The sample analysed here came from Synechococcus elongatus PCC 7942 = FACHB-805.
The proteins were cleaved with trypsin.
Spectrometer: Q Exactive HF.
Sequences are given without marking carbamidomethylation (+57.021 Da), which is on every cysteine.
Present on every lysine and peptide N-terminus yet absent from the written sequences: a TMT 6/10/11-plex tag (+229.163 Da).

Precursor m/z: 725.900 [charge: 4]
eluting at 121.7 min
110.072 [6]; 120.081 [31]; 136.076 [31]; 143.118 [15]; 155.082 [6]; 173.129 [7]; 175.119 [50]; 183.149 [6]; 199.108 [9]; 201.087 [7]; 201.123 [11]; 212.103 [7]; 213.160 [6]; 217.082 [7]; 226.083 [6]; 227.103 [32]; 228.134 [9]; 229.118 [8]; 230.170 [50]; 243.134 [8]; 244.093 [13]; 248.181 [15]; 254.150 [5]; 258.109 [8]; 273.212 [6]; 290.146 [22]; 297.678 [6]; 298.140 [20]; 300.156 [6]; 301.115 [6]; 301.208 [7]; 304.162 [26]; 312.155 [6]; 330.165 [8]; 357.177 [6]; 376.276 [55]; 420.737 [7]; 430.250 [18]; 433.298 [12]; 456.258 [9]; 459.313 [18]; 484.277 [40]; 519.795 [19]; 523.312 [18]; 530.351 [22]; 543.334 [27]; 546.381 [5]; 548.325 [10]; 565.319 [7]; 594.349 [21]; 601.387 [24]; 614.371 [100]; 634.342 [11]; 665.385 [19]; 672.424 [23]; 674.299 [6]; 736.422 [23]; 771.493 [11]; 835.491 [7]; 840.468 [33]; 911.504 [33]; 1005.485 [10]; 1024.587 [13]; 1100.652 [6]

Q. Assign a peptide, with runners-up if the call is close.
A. AEIAPEALNEGAEVLSELVAAAM[+15.9949]K, very strong, 99%

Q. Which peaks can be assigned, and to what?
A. {"tag ion": 230.17, "internal EGA": 258.11, "a1+": 273.21, "y3++": 297.68, "internal APE": 298.14, "internal AEV": 300.16, "internal NEG": 301.12, "b1+": 301.21, "internal LSE-H2O": 312.16, "internal LSE": 330.17, "internal LNE": 357.18, "y1+": 376.28, "b2+": 430.25, "y2-CH4SO+": 459.31, "y2+": 523.31, "y3-CH4SO+": 530.35, "b3+": 543.33, "y3+": 594.35, "y4-CH4SO+": 601.39, "b4+": 614.37, "y4+": 665.39, "y5-CH4SO+": 672.42, "y5+": 736.42, "y6-CH4SO+": 771.49, "y6+": 835.49, "b6+": 840.47, "b7+": 911.50, "b8+": 1024.59, "y9-CH4SO+": 1100.65}

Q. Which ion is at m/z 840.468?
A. At m/z 840.468: b6+, corresponding to the first 6 residues (AEIAPE), charge 1+.

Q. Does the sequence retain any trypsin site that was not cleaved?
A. There are none.